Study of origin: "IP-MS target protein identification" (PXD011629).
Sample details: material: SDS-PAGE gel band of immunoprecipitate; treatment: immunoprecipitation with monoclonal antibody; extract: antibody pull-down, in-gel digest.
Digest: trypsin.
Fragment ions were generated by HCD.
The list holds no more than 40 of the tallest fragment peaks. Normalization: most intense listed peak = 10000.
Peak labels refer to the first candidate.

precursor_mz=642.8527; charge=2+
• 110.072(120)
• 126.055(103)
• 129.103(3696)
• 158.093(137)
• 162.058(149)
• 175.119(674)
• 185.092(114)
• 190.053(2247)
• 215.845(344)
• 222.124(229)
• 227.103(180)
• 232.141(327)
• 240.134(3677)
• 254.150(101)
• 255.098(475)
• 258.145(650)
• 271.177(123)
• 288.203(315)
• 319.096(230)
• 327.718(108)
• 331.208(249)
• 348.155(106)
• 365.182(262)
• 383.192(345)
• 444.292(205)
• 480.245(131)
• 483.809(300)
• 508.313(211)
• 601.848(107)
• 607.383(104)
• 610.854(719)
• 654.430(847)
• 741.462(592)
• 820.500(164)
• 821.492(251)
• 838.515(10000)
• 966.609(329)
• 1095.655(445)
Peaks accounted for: 175.12 is y1+, 232.14 is y2+, 331.21 is y3+, 444.29 is y4+, 1095.66 is y11+, 190.05 is b1+, 158.09 is y1-NH3+, 162.06 is a1+, 610.85 is precursor-CH4SO++
Peptide call: [Acetyl]-M[Oxidation]AEAIIGPLVGR (70%) or [Acetyl]-M[Oxidation]EAAIIGPLVGR (15%)
Observed mass: 1283.691 Da